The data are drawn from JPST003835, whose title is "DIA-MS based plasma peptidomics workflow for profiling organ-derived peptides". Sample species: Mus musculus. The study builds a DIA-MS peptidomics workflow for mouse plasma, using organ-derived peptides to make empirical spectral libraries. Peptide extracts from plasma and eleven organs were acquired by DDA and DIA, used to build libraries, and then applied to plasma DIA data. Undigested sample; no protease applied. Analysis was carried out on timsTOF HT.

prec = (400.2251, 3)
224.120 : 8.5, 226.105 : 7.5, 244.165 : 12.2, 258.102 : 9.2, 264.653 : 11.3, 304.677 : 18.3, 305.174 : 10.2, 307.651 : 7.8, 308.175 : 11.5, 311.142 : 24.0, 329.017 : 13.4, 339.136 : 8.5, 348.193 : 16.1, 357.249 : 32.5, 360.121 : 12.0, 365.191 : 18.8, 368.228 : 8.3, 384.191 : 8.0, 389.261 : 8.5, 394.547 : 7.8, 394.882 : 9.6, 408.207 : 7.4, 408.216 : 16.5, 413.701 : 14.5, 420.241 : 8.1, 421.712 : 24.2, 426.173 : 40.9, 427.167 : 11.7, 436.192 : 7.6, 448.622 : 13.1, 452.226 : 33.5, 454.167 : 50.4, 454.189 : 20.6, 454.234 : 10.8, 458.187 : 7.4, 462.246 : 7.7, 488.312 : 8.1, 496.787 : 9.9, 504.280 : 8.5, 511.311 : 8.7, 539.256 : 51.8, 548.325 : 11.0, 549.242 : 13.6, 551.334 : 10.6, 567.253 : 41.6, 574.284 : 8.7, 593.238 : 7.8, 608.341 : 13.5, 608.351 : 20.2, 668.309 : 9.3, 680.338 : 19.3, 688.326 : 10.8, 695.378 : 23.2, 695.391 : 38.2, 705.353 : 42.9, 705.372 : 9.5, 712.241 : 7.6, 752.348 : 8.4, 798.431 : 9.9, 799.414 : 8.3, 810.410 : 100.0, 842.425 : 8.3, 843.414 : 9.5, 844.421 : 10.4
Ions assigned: 244.165 [y2] | 357.249 [y3] | 551.334 [y5] | 608.351 [y6] | 304.677 [y6^2+] | 695.378 [y7] | 348.193 [y7^2+] | 810.410 [y8] | 462.246 [y9^2+] | 389.261 [b3] | 504.280 [b4] | 705.353 [b7] | 842.425 [b8] | 421.712 [b8^2+] | 574.284 [b5-NH3] | 688.326 [b7-NH3] | 394.547 [parent-NH3^3+] | 365.191 [int. GGHL] | 394.882 [parent-NH3^3+ iso1]
ID: KFLDSGGHLPK
Estimated probability: 99%
Modifications: none; Chemical formula: C55H87N15O15; Monoisotopic mass: 1197.6506 Da; Precursor mass error: +2.4 ppm; Share of listed intensity explained: 36%; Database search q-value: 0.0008; From protein: Protein disulfide-isomerase A2 (Pdia2, D3Z6P0); Position in protein: 492-502; Residues the ladder does not order: K1-F2, P10-K11